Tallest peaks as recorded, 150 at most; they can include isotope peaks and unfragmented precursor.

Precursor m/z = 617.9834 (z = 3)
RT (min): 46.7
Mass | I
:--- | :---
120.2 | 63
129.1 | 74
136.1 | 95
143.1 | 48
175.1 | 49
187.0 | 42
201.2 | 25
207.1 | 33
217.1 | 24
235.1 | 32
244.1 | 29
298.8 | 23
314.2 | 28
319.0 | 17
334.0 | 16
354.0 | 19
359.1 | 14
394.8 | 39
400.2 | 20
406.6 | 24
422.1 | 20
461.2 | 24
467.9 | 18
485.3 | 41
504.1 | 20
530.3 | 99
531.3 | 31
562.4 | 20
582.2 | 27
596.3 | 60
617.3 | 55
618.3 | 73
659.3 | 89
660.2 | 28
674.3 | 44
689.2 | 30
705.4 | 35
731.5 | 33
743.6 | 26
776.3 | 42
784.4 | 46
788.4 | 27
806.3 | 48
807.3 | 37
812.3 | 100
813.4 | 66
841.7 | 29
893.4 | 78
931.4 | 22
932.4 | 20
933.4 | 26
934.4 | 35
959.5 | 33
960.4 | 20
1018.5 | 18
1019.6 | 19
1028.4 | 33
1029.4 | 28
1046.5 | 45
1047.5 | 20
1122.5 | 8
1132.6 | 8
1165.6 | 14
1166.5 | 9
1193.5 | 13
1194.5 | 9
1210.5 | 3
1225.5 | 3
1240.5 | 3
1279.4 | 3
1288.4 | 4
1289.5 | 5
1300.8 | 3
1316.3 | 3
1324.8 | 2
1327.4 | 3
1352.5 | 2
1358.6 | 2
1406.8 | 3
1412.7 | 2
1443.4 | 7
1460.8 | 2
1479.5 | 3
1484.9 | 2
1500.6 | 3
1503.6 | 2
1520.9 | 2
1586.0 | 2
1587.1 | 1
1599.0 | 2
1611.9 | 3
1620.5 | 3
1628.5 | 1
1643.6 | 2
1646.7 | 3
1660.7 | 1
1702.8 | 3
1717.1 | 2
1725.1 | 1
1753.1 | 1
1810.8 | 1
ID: AVIRENEFSFEGNAIR, 99%
Modifications: none
Chemical formula: C81H126N24O26
Matched intensity: 43%
Cleavages seen: 9 of 15
Neutral mass: 1850.928 Da
Order not shown by the fragments: A1-V2, I3-R4, E5-E7, G12-N13, A14-I15
Fragment matches: 120.2 F immonium, 143.1 a2, 175.1 y1, 359.1 y3, 406.6 b7^2, 530.3 y5, 531.3 y5+i, 659.3 y6, 660.2 y6+i, 788.4 y7-H2O, 806.3 y7, 812.3 b7, 813.4 b7+i, 841.7 y14^2, 893.4 y8, 931.4 a8, 959.5 b8, 960.4 b8+i, 1018.5 a9, 1028.4 b9-H2O, 1029.4 b9-H2O+i, 1046.5 b9, 1047.5 b9+i, 1165.6 a10, 1193.5 b10, 1194.5 b10+i, 1412.7 y12

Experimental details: This one is from Xenopus laevis. Conditions of this sample: material: egg extract; extract: biotinylated H3.3 N-terminal tail peptide pull-down, streptavidin beads. Proteins were proteolysed with trypsin. For these measurements the instrument was Orbitrap Fusion and fragmentation was done by HCD. MS2 resolution: low (0.5 m/z tolerance).